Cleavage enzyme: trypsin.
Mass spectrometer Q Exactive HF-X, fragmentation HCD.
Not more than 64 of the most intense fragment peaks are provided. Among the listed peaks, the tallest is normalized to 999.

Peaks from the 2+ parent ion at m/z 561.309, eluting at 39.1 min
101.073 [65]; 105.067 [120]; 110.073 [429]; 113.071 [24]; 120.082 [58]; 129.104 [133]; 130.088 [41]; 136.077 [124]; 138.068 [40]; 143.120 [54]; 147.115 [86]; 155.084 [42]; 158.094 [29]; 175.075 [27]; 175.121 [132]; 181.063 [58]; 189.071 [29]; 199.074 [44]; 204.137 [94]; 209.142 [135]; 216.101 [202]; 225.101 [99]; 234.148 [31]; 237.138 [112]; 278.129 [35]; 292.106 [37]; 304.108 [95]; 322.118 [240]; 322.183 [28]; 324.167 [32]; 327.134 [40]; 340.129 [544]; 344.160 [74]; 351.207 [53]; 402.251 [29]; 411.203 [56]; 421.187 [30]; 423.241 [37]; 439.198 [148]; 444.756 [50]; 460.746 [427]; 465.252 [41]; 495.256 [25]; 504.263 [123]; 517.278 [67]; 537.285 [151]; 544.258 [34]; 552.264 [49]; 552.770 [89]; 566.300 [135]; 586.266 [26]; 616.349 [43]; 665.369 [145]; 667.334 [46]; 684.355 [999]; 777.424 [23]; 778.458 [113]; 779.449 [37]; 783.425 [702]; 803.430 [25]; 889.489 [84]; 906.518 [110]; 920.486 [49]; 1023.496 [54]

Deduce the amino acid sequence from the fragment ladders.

For the precursor at m/z 561.309 in charge state 2+, the neutral mass is 1120.603 Da.

y series from the C-terminal end, starting value H2O + H+ (19.018):
y1 147.115: +128.097 = K
y2 204.137: +57.022 = G
y3 351.207: +147.070 = F
y4 465.252: +114.045 = N
y5 566.300: +101.048 = T
y6 665.369: +99.069 = V
y7 778.458: +113.089 = L/I
y8 906.518: +128.060 = Q
Interval from the last y ion to the full peptide (MH+): 215.09 = a gap that may be N + T, or Q + S (this step gives no order)

From a start of one proton (1.007), the b ions read from the N-terminal end:
b2 216.101: +215.094 = a gap that may be N + T, or Q + S (this step gives no order)
b3 344.160: +128.059 = Q

Reading, N- to C-terminus: (215.094 Da)QLVTNFGK (unresolved stretches are given as masses). L is written for L/I.

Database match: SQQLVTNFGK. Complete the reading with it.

The gap of 215.094 is SQ, calculated 215.091.
Whole peptide: calculated 1120.588 Da, measured 1120.603.

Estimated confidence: 0.99
Annotated peaks: b2 at 216.101, y6 at 665.369, y5 at 566.300, y1-H2O at 129.104, y7 at 778.458, y8 at 906.518, y2 at 204.137, y1 at 147.115, y8-NH3 at 889.489, b3 at 344.160, immonium Q at 101.073, immonium F at 120.082, y3 at 351.207, y8-H2O 2+ at 444.756, b2-NH3 at 199.074, y1-NH3 at 130.088, y4 at 465.252, b3-NH3 at 327.134
Probably co-isolated: DSHVFNTFR (2+, m/z 561.78): y1 at 175.121, b3 at 340.129, y3 at 423.241, b4 at 439.198, y4 at 537.285, b5 at 586.266, y5 at 684.355, y6 at 783.425, y7 at 920.486